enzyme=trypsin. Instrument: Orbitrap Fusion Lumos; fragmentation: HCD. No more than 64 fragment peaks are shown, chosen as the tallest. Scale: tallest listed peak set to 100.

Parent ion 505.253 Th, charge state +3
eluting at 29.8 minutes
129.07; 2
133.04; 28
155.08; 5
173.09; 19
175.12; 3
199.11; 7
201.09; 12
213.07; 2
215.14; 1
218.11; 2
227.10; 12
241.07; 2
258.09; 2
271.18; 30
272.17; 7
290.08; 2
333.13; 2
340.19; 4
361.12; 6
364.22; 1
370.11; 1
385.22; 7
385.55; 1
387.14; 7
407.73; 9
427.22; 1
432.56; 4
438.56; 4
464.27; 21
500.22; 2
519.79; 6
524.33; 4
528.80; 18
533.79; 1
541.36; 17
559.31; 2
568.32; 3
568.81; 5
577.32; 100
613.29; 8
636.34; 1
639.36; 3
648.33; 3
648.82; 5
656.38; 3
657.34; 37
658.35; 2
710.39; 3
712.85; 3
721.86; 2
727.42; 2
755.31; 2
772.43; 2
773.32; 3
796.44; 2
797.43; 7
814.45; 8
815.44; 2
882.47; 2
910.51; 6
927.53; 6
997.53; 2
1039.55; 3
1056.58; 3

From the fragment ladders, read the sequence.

Neutral mass 1512.737 Da (precursor m/z 505.253, 3+).

Reading from the C-terminal end, the y series starts at water plus a proton (19.018):
y1 175.12: +156.10 = R
y2 272.17: +97.05 = P
y4 541.36: +269.19 = a gap consistent with L/I + R
y5 656.38: +115.02 = D
y6 727.42: +71.04 = A
y7 814.45: +87.03 = S
y8 927.53: +113.08 = L/I
y9 1056.58: +129.05 = E
Interval from the last y ion to the full peptide (MH+): 457.16 = an unresolved gap

Beginning at a proton (1.007), read the b ions from the N-terminus:
b2 201.09: +200.08 = a gap consistent with A + E
b3 361.12: +160.03 = C(+57.02)

Between the cleavages of b 361.12 and y 1056.58, by the precursor mass: 97.05 = P

So far the sequence reads <200.08>C[Carbamidomethyl]PELSAD<269.19>PR, with masses in place of the unread parts. L stands for leucine or isoleucine, which have the same mass.

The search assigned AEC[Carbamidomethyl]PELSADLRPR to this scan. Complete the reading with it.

The gap of 200.08 is AE, calculated 200.080.
The gap of 269.19 is LR, calculated 269.185.
The peptide's calculated mass is 1512.735 Da.

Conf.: 99%
Peak annotations: 175.12: y1, 272.17: y2, 541.36: y4, 271.18: y4 2+, 656.38: y5, 727.42: y6, 364.22: y6 2+, 814.45: y7, 407.73: y7 2+, 927.53: y8, 464.27: y8 2+, 1056.58: y9, 528.80: y9 2+, 577.32: y10 2+, 657.34: y11 2+, 438.56: y11 3+, 721.86: y12 2+, 201.09: b2, 361.12: b3, 524.33: y4-NH3, 639.36: y5-NH3, 710.39: y6-NH3, 796.44: y7-H2O, 797.43: y7-NH3, 910.51: y8-NH3, 1039.55: y9-NH3, 519.79: y9-H2O 2+, 568.32: y10-H2O 2+, 568.81: y10-NH3 2+, 648.33: y11-H2O 2+, 648.82: y11-NH3 2+, 712.85: y12-H2O 2+, 613.29: b11-NH3 2+, 173.09: a2, 333.13: a3, 199.11: PE-CO internal, 227.10: PE internal, 258.09: C[Carbamidomethyl]P internal, 290.08: EC[Carbamidomethyl] internal, 340.19: PEL internal, 385.22: DLR internal, 387.14: EC[Carbamidomethyl]P internal, 427.22: PELS internal, 500.22: C[Carbamidomethyl]PEL internal, 133.04: imm(C(cam))